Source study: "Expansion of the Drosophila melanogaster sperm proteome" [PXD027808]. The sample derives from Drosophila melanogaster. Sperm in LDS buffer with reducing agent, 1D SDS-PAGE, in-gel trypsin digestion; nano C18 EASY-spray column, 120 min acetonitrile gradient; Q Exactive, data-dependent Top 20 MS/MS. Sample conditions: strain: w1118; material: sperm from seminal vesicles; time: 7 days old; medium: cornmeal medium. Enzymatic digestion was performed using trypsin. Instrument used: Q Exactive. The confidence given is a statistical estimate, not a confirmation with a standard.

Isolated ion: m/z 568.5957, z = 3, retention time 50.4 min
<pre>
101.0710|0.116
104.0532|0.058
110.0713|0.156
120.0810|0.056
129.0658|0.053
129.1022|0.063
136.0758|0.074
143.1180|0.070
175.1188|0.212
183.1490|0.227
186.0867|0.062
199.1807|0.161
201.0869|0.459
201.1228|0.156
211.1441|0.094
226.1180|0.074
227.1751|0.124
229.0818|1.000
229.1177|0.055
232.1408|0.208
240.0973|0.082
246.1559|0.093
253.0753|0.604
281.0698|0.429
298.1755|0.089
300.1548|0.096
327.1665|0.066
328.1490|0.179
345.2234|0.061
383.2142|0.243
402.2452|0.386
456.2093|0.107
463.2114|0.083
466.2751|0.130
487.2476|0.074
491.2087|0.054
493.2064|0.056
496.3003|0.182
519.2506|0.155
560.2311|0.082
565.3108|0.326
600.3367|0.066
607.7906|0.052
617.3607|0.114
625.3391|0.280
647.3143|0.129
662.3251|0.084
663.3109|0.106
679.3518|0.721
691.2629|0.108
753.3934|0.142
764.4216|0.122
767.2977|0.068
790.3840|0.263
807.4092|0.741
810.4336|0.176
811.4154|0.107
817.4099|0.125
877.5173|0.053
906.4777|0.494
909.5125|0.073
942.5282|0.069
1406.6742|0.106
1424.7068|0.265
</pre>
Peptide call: C[Pyro-carbamidomethyl]HPISMGQGQEIHAR (prob. 75%)
Labelled peaks:
253.0753  a2
281.0698  b2
625.3391  y5
383.2142  y3
175.1188  y1
496.3003  y4
810.4336  y7
110.0713  immonium H
753.3934  y6
101.0710  immonium Q
691.2629  b6-H2O
1406.6742  y13-NH3
246.1559  y2
298.1755  PIS internal
463.2114  a4
560.2311  b5-H2O
104.0532  immonium M
491.2087  b4